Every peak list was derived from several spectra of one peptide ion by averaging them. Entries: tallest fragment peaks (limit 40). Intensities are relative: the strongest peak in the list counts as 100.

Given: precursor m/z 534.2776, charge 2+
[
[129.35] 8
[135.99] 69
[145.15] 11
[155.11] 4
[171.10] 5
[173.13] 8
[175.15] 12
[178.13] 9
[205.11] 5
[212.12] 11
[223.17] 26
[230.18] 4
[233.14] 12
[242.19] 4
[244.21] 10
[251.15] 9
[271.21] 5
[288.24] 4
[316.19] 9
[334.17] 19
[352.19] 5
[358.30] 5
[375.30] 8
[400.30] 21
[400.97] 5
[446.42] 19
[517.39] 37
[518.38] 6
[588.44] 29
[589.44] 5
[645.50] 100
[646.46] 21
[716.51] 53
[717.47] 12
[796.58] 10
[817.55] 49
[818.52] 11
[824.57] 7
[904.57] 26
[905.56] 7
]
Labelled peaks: y1 = 175.15 | a2 = 223.17 | b2-H2O = 233.14 | b2 = 251.15 | y2-NH3 = 271.21 | y2 = 288.24 | b3-H2O = 334.17 | b3 = 352.19 | y3-NH3 = 358.30 | y3 = 375.30 | y9-H2O²⁺ = 400.30 | y4 = 446.42 | y5 = 517.39 | y5 isotope = 518.38 | y6 = 588.44 | y6 isotope = 589.44 | y7 = 645.50 | y7 isotope = 646.46 | y8 = 716.51 | y8 isotope = 717.47 | y9 = 817.55 | y9 isotope = 818.52 | y10 = 904.57 | y10 isotope = 905.56
Peptide call: YSTAGAAASLR
Confidence: 99%
PTMs: none
Calculated monoisotopic mass: 1066.5407 Da
Explained intensity: 73%
Residues whose order the peaks leave open: none

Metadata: Species sampled: Zea mays. Fragmentation technique: HCD. Fragment tolerance: 0.5 m/z.